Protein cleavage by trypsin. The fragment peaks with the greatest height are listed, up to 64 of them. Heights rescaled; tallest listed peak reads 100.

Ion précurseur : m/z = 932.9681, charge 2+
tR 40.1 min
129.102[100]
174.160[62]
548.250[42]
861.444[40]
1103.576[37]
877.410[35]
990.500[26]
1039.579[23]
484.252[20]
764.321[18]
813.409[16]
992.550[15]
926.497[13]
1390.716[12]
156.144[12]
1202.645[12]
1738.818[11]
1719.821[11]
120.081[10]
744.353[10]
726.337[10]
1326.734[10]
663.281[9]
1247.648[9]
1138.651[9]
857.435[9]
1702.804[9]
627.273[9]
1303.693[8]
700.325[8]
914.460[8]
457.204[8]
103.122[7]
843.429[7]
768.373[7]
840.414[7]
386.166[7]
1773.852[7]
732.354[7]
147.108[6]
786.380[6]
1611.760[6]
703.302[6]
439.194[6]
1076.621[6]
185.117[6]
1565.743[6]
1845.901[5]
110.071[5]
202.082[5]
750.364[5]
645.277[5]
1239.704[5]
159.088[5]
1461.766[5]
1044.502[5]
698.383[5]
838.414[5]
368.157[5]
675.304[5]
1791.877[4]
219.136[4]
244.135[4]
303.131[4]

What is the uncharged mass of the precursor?
1863.922 Da. Working: subtract the proton mass 1.00728 from the m/z, then multiply by 2.

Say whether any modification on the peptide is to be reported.
Yep: oxidation on M15.

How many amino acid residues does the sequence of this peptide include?
Residue count: 17.

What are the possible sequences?
SNTTASTVLIITDPM[+15.9949]ER
Chance of being right: 0.99

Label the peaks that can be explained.
548.250 (y4); 663.281 (y5 +D); 764.321 (y6 +T); 877.410 (y7 +I); 990.500 (y8 +I); 1103.576 (y9 +L); 1303.693 (y11 +TV); 1390.716 (y12 +S); 1461.766 (y13 +A); 202.082 (b2 +SN); 303.131 (b3 +T); 1202.645 (b12); 484.252 (y4-CH4SO); 700.325 (y6-CH4SO); 813.409 (y7-CH4SO); 926.497 (y8-CH4SO); 1039.579 (y9-CH4SO); 1138.651 (y10-CH4SO); 1326.734 (y12-CH4SO); 386.166 (b4-H2O); 457.204 (b5-H2O); 645.277 (b7-H2O); 744.353 (b8-H2O); 857.435 (b9-H2O)